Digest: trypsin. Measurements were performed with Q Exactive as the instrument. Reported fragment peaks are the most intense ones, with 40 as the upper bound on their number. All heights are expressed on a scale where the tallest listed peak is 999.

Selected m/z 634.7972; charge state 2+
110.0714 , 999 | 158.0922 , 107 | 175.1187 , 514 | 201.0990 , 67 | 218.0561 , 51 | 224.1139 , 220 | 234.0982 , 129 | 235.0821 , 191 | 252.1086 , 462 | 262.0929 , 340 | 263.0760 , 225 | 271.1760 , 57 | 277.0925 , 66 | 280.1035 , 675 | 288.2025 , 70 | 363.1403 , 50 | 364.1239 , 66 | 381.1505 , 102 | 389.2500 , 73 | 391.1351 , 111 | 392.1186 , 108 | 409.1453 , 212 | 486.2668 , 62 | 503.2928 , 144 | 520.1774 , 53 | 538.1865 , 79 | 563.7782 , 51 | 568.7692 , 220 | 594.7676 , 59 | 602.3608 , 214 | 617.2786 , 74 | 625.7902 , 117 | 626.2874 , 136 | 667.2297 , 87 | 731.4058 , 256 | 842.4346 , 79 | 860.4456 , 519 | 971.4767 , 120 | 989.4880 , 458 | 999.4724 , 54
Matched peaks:
* 175.1187 = y1 +R
* 288.2025 = y2 +L
* 389.2500 = y3 +T
* 503.2928 = y4 +N
* 602.3608 = y5 +V
* 731.4058 = y6 +E
* 860.4456 = y7 +E
* 989.4880 = y8 +E
* 563.7782 = y9^2 +H
* 280.1035 = b2 +(fo)-NH
* 409.1453 = b3 +E
* 538.1865 = b4 +E
* 667.2297 = b5 +E
* 158.0922 = y1-17
* 271.1760 = y2-17
* 486.2668 = y4-17
* 842.4346 = y7-18
* 971.4767 = y8-18
* 262.0929 = b2-18
* 263.0760 = b2-17
* 391.1351 = b3-18
* 392.1186 = b3-17
* 520.1774 = b4-18
* 252.1086 = a2
* 381.1505 = a3
* 625.7902 = parent-18^2
* 626.2874 = parent-17^2
* 110.0714 = immonium H
Match: (fo)-NHEEEVNTLR - 90%
Modified residues: formylation on the N-terminus
Chemical formula: C51H81N17O21
Error: +0.4 ppm
Share of listed intensity explained: 84%
Bond coverage: 9 of 9
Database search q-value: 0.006
Observed mass: 1267.580 Da
Residues the ladder does not order: none